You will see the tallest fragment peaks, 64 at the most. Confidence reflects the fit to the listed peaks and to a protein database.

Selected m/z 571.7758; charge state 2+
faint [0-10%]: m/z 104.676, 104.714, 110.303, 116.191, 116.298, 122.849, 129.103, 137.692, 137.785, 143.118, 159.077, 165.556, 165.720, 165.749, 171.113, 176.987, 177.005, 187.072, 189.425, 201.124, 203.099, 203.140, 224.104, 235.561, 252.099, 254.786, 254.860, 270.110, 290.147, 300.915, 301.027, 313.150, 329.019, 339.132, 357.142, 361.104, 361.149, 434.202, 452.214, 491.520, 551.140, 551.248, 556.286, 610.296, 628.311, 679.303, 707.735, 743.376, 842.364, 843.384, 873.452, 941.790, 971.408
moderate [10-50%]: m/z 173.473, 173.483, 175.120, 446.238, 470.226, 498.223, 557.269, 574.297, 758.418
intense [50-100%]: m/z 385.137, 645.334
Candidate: [Gln->pyro-Glu]-QSADIAQGVDR - 0.99
Modified residues: cyclisation to pyroglutamate on the N-terminus
Calculated mass: 1141.5364 Da
Error: +0.6 ppm
Intensity explained: 70%
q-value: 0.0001
From protein: S-adenosylmethionine synthase (metK, Q729A3)
Position in protein: 103-113
Species: Nitratidesulfovibrio vulgaris
Precursor neutral mass: 1141.537 Da
Stretches of unproven order: Q1-A3, G8-V9
Marked peaks:
m/z 159.077: internal SA
m/z 175.120: y1
m/z 187.072: internal AD
m/z 252.099: b3-H2O
m/z 270.110: b3
m/z 290.147: y2
m/z 357.142: a4
m/z 385.137: b4
m/z 446.238: y4
m/z 470.226: a5
m/z 498.223: b5
m/z 551.248: b6-H2O
m/z 556.286: y5-H2O
m/z 557.269: y5-NH3
m/z 574.297: y5
m/z 628.311: y6-NH3
m/z 645.334: y6
m/z 679.303: b7-H2O
m/z 758.418: y7
m/z 873.452: y8

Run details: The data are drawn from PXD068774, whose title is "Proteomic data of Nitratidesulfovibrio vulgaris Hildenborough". The sample was sourced from Nitratidesulfovibrio vulgaris str. Hildenborough. The protease used was trypsin. MS/MS on Orbitrap Fusion, fragmentation by HCD.